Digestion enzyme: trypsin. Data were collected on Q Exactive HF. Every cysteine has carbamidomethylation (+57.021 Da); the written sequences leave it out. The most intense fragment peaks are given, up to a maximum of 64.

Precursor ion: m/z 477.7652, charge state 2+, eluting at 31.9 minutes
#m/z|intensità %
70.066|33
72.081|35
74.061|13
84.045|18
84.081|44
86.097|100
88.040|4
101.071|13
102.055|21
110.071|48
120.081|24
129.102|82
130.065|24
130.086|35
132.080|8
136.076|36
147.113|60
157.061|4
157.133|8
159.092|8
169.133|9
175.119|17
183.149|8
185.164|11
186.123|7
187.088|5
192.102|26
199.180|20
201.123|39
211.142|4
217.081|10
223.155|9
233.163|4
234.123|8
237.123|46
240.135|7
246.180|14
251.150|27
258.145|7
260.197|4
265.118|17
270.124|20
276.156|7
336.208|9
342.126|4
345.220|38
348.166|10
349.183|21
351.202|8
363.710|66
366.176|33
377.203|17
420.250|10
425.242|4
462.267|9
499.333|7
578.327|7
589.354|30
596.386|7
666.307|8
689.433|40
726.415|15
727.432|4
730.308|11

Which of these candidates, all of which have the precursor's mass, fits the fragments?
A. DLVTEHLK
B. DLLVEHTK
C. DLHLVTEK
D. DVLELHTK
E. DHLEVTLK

Best fit: C
Count of matched b and y ions: 6 for A, 4 for B, 10 for C, 2 for D and 6 for E.

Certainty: 99%
Annotated peaks:
72.08 → V immonium
74.06 → T immonium
84.05 → E-H2O immonium
84.08 → K-NH3 immonium
86.10 → L/I immonium
88.04 → a1
102.06 → E immonium
110.07 → H immonium
129.10 → y1-H2O
130.09 → y1-NH3
147.11 → y1
201.12 → a2
223.16 → internal LH-CO
240.14 → b4 2+
251.15 → internal LH
258.15 → y2-H2O
276.16 → y2
348.17 → b3-H2O
363.71 → y6 2+
366.18 → b3
377.20 → y3
420.25 → y7 2+
578.33 → b5
589.35 → y5
726.42 → y6